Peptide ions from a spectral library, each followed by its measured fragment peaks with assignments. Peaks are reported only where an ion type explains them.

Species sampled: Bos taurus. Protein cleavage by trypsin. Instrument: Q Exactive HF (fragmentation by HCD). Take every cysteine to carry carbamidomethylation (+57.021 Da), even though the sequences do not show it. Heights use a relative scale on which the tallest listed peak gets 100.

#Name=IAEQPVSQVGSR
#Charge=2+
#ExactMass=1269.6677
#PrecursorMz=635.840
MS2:
157.134  10 = a2, 175.119  32 = y1, 185.128  23 = b2, 314.170  7 = b3, 319.171  6 = y3,
329.144  5 = int(AEQ), 415.229  6 = y8^2, 470.257  8 = y9-H2O^2, 546.296  4 = y5, 633.329  18 = y6,
732.401  7 = y7, 829.450  100 = y8, 940.490  5 = y9-NH3, 1086.549  9 = y10, 1157.587  7 = y11
Confidence: 99%